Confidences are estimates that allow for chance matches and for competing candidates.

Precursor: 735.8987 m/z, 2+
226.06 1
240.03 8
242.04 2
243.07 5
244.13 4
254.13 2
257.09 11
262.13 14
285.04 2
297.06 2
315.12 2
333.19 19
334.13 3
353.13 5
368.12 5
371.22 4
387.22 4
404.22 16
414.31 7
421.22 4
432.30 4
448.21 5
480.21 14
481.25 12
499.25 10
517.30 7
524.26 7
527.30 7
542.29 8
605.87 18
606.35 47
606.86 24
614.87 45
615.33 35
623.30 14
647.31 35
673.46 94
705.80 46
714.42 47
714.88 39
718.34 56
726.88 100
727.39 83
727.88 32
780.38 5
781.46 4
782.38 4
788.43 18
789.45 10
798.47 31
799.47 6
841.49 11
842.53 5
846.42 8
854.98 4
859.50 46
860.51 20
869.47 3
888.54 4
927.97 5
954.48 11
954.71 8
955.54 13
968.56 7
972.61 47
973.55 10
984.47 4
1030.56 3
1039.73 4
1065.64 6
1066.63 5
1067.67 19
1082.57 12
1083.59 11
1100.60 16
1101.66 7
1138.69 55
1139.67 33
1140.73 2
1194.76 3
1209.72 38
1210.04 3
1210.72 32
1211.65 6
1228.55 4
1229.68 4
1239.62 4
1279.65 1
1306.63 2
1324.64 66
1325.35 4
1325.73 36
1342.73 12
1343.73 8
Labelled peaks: 262.13 -> y2+ | 333.19 -> y3+ | 404.22 -> y4+ | 517.30 -> y5+ | 673.46 -> y6+ | 788.43 -> y7+ | 859.50 -> y8+ | 972.61 -> y9+ | 1100.60 -> y10+ | 614.87 -> y11++ | 243.07 -> b2+ | 371.22 -> b3+ | 499.25 -> b4+ | 798.47 -> b7+ | 954.48 -> b8+ | 1067.67 -> b9+ | 1138.69 -> b10+ | 1209.72 -> b11+ | 1324.64 -> b12+ | 315.12 -> y3-H2O+ | 387.22 -> y4-NH3+ | 841.49 -> y8-H2O+ | 955.54 -> y9-NH3+ | 1082.57 -> y10-H2O+ | 780.38 -> b7-H2O+ | 1306.63 -> b12-H2O+ | 1039.73 -> a9+ | 726.88 -> precursor-H2O++ | 789.45 -> y7+ iso1 | 799.47 -> b7+ iso1 | 860.51 -> y8+ iso1 | 973.55 -> y9+ iso1 | 1101.66 -> y10+ iso1 | 1139.67 -> b10+ iso1
Putative peptide: LEQQLADRIAADK - near certain, 99%
Calculated mass: 1469.7838 Da
Matched intensity: 50%
Bonds covered: 11 of 12
Protein's organism: Acidithiobacillus caldus
Neutral mass: 1469.783 Da

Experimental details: Derived from Acidithiobacillus caldus. The sample: material: planktonic cells. Enzymatic digestion was performed using trypsin. The instrument used was LTQ Orbitrap Elite. Fragments were measured at unit resolution, so match them within 0.5 m/z.